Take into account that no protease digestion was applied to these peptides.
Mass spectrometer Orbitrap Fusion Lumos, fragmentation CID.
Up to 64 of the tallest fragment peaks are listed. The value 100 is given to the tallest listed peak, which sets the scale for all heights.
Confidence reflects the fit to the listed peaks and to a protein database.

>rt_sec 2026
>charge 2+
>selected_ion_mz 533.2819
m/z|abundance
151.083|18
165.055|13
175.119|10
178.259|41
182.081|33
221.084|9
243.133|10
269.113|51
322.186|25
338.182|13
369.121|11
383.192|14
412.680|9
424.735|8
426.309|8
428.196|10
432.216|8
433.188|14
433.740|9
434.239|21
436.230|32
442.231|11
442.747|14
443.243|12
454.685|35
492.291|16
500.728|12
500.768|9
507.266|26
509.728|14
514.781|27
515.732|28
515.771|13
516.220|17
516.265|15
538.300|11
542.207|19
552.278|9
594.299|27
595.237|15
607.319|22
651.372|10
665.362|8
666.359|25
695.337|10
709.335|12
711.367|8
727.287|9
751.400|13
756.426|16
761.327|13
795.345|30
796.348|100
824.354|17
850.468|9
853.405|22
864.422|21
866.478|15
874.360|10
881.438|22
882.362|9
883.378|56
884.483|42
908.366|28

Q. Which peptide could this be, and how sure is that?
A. LASELNKQY (0.98)

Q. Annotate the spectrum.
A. y1 182.081, b4-H2O 383.192, y7-H2O^2 432.216, b8-H2O^2 433.740, b8^2 442.747, y4 552.278, y5 665.362, b7 756.426, b8-H2O 866.478, y7 881.438, b8 884.483

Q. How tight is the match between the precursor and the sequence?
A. -0.9 ppm, based on a calculated m/z of 533.2824.